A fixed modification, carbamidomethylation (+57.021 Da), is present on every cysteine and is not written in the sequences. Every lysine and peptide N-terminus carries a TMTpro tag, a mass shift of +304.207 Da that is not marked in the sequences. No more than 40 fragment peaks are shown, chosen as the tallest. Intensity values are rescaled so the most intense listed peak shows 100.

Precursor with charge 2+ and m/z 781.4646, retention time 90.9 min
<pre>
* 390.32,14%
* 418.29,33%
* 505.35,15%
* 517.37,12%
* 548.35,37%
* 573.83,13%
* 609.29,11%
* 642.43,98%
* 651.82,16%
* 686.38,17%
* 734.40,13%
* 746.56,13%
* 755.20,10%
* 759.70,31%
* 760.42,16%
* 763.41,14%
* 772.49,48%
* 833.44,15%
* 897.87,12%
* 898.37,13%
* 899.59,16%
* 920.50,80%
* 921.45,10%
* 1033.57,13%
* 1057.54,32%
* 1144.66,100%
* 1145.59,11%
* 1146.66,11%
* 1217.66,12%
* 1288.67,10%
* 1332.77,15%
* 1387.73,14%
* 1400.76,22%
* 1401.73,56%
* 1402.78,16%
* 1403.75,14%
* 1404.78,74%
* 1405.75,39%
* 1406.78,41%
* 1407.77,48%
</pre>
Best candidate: LSGTAADLLAAVR
Match confidence: 99%
PTMs: only the fixed ones | Mass error: -0.9 ppm | Intensity explained: 49% | Backbone bonds with an ion: 10 of 12 | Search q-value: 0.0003 | From protein: RecD-like DNA helicase YrrC (KY5_1504, A0A291Q4J5) | Species: Streptomyces formicae | Precursor neutral mass: 1560.915 Da | Residues whose order the peaks leave open: G3-T4, A6-D7
Fragment ions: 390.32 [a1] | 418.29 [b1] | 505.35 [b2] | 642.43 [y6] | 734.40 [b5] | 772.49 [precursor-H2O 2+] | 899.59 [y9] | 920.50 [b7] | 921.45 [b7 13C] | 1033.57 [b8] | 1057.54 [y11] | 1144.66 [y12] | 1145.59 [y12 13C] | 1146.66 [b9] | 1217.66 [b10] | 1288.67 [b11] | 1387.73 [b12]

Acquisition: Species of origin: Streptomyces formicae. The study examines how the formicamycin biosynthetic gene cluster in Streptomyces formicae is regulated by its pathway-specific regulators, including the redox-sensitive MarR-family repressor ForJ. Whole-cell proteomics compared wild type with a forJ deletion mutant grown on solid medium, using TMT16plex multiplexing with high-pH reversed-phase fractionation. Sample details: material: whole-cell biomass; medium: SFM agar; time: 5 days growth. Peptides were generated by digestion with trypsin. The spectra come from Orbitrap Eclipse, and fragmentation was by CID. Fragments were measured at unit resolution, so match them within 0.5 m/z.